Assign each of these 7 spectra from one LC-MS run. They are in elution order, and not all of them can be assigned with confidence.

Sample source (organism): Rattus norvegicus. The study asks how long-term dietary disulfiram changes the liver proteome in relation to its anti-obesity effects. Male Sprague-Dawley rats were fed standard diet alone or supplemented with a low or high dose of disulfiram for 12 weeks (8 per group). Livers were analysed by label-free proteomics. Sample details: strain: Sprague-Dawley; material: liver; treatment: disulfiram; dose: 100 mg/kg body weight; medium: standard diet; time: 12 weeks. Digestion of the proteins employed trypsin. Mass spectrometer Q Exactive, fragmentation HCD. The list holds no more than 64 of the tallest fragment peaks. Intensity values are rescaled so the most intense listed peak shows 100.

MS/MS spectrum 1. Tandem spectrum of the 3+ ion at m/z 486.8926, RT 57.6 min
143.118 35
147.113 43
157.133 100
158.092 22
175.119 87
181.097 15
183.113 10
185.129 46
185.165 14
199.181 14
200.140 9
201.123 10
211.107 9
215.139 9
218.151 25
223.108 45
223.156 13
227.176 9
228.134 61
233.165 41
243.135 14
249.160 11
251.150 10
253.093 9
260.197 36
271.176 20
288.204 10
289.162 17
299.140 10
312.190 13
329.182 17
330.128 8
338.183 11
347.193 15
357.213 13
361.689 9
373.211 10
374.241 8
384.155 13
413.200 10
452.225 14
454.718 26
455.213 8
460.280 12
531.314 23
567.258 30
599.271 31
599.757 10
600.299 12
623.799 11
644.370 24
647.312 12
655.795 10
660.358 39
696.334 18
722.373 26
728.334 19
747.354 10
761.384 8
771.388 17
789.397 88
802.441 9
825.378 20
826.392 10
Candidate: none found
Precursor neutral mass: 1457.656 Da

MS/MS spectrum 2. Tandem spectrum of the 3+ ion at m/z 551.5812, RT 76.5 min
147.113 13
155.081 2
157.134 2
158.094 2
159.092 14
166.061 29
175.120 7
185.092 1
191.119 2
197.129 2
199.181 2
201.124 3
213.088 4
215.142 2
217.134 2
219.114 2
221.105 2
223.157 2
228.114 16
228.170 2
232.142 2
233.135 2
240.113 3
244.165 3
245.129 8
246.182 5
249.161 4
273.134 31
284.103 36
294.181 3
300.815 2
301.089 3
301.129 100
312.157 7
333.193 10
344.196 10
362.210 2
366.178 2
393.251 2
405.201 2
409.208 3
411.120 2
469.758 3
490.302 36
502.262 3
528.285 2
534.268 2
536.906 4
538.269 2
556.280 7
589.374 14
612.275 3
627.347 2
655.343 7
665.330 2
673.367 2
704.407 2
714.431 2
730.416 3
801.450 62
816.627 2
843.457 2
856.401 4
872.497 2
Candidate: unassigned
Precursor neutral mass: 1651.722 Da

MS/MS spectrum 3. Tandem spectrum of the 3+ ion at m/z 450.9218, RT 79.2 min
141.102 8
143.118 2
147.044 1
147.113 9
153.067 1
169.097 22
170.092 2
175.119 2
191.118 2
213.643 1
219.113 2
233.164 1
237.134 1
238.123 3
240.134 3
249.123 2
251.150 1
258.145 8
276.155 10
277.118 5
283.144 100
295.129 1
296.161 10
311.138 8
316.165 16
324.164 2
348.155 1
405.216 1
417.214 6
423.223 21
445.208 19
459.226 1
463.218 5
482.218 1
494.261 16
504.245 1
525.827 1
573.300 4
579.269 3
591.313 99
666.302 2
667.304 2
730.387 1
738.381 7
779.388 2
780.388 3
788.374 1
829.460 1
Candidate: no confident match
Precursor neutral mass: 1349.744 Da

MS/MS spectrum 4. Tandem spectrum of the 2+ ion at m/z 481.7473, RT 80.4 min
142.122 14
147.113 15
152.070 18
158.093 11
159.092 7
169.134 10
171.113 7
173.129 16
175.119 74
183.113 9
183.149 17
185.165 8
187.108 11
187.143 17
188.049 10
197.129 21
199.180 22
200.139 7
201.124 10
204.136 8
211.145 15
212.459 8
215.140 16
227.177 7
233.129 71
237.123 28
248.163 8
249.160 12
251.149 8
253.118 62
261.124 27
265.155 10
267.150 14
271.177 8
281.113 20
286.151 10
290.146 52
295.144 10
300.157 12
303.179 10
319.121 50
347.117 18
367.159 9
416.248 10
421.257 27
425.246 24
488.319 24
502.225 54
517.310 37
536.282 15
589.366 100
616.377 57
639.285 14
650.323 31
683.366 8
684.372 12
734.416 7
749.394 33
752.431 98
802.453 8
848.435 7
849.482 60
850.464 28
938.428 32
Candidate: C(+57.02)WVTLGAR (85%); else something else (15%)
Mods: carbamidomethylation on C1 | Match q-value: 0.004 | Protein's organism: Rattus norvegicus | Precursor neutral mass: 961.480 Da
Peak annotations:
- 175.119: y1
- 303.179: y3
- 517.310: y5
- 616.377: y6
- 802.453: y7
- 347.117: b2
- 158.093: y1-NH3
- 286.151: y3-NH3
- 319.121: a2
- 159.092: imm. W
Probable co-eluting peptide: IPYTTVLR [z=2] - b2 211.145, y4 488.319, y5 589.366, y6 752.431, y7 849.482

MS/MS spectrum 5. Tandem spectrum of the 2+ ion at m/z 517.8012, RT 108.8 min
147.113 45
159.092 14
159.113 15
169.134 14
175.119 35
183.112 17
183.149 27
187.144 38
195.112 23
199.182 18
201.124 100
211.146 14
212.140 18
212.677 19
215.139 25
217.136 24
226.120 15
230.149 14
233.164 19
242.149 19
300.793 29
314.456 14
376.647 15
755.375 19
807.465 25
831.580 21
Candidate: none found
Precursor neutral mass: 1033.588 Da

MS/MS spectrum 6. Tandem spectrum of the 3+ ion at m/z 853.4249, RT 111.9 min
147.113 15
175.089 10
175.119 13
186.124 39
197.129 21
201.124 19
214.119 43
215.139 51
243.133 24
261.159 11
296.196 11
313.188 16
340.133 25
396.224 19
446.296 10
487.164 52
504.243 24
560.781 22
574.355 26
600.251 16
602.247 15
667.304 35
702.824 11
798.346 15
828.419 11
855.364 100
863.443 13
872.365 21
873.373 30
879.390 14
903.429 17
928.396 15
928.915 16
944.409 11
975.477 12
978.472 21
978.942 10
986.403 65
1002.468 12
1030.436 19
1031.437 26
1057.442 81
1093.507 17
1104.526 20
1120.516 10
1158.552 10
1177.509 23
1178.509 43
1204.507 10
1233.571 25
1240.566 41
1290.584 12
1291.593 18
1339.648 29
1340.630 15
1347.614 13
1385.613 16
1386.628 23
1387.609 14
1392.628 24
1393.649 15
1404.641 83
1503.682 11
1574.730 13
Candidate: unidentified
Precursor neutral mass: 2557.253 Da
Part of the spectrum fits: VTYLVHDFEEGGGVAMGMYNQDK [z=3] - y1 147.113, b2 201.124, y4 504.243, y5 667.304, y6 798.346, b7 828.419, y7 855.364, y8 986.403, y9 1057.442, b10 1233.571, b12 1347.614, b13 1404.641

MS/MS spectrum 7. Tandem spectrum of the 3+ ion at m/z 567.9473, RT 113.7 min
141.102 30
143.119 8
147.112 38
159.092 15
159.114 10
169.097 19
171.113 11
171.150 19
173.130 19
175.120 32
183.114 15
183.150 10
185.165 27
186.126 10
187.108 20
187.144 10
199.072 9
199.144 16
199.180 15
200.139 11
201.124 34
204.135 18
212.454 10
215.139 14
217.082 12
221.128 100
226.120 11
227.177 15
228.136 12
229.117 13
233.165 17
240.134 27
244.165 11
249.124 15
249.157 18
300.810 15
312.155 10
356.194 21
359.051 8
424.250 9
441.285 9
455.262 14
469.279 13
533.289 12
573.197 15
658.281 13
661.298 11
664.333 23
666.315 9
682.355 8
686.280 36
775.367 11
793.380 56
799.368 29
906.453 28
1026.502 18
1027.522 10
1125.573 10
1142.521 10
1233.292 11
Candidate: none found
Precursor neutral mass: 1700.820 Da